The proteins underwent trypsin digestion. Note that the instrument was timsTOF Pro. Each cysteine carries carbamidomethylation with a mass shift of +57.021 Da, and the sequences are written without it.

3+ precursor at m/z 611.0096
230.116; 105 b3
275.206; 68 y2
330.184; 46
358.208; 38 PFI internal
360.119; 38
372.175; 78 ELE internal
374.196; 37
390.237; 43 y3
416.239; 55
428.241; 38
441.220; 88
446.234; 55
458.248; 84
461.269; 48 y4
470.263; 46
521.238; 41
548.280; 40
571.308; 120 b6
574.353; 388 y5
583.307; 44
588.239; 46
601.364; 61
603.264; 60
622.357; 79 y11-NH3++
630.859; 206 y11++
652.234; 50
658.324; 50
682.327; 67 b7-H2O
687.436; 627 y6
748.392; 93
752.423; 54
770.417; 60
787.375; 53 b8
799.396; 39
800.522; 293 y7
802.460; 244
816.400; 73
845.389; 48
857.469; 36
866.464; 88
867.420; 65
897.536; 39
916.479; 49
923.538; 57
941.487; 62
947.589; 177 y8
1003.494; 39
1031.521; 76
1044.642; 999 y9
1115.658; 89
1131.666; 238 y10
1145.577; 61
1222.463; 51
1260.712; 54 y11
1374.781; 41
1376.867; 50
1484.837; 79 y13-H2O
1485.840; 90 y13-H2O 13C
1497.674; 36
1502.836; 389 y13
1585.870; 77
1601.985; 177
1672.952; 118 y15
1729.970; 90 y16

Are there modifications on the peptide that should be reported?
No, none.

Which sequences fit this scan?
{"TGAVELESPFILLADKK": 0.99}

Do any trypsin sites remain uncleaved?
Yes, 1: after K16.